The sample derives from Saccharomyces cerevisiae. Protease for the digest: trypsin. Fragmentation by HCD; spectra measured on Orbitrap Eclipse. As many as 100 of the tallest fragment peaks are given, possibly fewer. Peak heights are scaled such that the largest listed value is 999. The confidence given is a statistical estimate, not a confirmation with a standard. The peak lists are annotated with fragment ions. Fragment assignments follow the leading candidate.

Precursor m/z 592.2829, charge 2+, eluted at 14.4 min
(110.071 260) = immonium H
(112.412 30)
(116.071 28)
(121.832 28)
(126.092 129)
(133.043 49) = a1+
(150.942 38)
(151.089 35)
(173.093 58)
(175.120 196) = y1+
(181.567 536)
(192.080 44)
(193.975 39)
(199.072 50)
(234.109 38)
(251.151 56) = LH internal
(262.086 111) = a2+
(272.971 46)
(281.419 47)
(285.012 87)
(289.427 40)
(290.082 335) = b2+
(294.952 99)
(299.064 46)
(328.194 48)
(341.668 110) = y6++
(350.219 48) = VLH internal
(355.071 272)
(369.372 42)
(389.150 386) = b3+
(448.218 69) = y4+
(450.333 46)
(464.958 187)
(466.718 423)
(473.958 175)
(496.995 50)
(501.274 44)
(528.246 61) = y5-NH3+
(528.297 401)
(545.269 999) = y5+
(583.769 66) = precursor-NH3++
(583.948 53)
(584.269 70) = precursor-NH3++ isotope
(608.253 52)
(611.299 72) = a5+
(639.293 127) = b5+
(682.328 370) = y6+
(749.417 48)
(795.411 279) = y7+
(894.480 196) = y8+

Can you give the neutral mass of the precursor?
The neutral mass is 1182.551 Da, from (m/z − 1.00728) × 2.

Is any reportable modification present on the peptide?
Modified: yes (carbamidomethylation on C1).

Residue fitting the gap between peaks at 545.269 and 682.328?
Spacing 137.059 -> histidine (H), residue mass 137.059.

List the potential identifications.
C[Carbamidomethyl]EVLHPGSER, probability 0.99